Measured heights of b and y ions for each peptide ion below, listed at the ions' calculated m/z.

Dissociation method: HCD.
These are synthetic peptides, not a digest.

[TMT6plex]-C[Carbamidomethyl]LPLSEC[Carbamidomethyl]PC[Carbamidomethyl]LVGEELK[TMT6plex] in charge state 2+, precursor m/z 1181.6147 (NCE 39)
376.28;31 <y1>
390.20;100 <b1>
489.36;19 <y2>
503.28;53 <b2>
600.34;5 <b3>
618.40;13 <y3>
713.42;13 <b4>
747.45;4 <y4>
800.45;7 <b5>
804.47;28 <y5>
903.53;9 <y6>
929.50;8 <b6>
1016.62;3 <y7>
1089.53;7 <b7>
1176.65;1 <y8>
1273.70;8 <y9>
1346.61;1 <b9>
1433.73;3 <y10>
1459.69;1 <b10>

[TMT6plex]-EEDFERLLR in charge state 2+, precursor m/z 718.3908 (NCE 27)
175.12;58 <y1>
288.20;7 <y2>
359.21;26 <b1>
401.29;19 <y3>
417.25;18 <y6(2+)>
474.77;5 <y7(2+)>
488.26;21 <b2>
518.25;23 <b6(2+)>
539.29;16 <y8(2+)>
557.39;19 <y4>
574.79;7 <b7(2+)>
603.28;100 <b3>
631.33;25 <b8(2+)>
750.35;20 <b4>
833.50;42 <y6>
879.39;32 <b5>
948.53;12 <y7>
1035.49;10 <b6>
1077.57;9 <y8>
1148.58;7 <b7>
1261.66;36 <b8>

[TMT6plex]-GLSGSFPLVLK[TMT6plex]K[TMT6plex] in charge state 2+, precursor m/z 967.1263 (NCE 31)
287.19;12 <b1>
376.28;30 <y1>
400.28;28 <b2>
487.31;19 <b3>
544.33;11 <b4>
578.42;17 <y6(2+)>
631.36;31 <b5>
651.95;8 <y7(2+)>
695.47;2 <y8(2+)>
723.98;5 <y9(2+)>
733.53;29 <y2>
767.49;8 <y10(2+)>
778.43;72 <b6>
779.49;38 <b11(2+)>
846.62;34 <y3>
875.48;3 <b7>
945.69;14 <y4>
988.57;16 <b8>
1058.77;5 <y5>
1087.63;32 <b9>
1155.82;100 <y6>
1200.72;22 <b10>
1302.89;18 <y7>
1389.92;8 <y8>
1446.94;14 <y9>
1533.98;18 <y10>
1557.98;11 <b11>

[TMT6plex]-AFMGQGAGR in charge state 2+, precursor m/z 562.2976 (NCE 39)
175.12;83 <y1>
232.14;12 <y2>
301.21;100 <b1>
303.18;8 <y3>
360.20;21 <y4>
448.28;76 <b2>
488.26;8 <y5>
545.28;47 <y6>
579.32;69 <b3>
636.34;53 <b4>
676.32;44 <y7>
764.40;39 <b5>
821.42;62 <b6>
823.39;72 <y8>
892.45;30 <b7>
949.48;36 <b8>

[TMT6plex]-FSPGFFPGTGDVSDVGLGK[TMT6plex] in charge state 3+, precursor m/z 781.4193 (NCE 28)
351.74;2 <y5(2+)>
376.28;14 <y1>
377.24;2 <b1>
433.30;73 <y2>
464.27;10 <b2>
546.38;19 <y3>
603.40;82 <y4>
618.34;4 <b4>
702.47;13 <y5>
715.89;26 <y13(2+)>
765.41;35 <b5>
789.42;3 <y14(2+)>
817.50;9 <y6>
904.53;22 <y7>
912.48;100 <b6>
1003.60;3 <y8>
1066.56;3 <b8>
1118.63;2 <y9>
1167.60;4 <b9>
1175.65;3 <y10>
1224.63;2 <b10>
1339.65;6 <b11>
1430.77;2 <y13>
1438.72;3 <b12>

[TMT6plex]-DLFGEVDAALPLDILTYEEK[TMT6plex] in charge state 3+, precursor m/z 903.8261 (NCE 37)
345.20;9 <b1>
376.28;85 <y1>
458.28;15 <b2>
505.32;44 <y2>
605.35;40 <b3>
634.36;52 <y3>
662.37;20 <b4>
791.41;100 <b5>
797.42;57 <y4>
890.48;16 <b6>
898.47;69 <y5>
1005.51;70 <b7>
1011.56;26 <y6>
1076.55;48 <b8>
1147.58;82 <b9>
1260.67;64 <b10>
1449.80;38 <y10>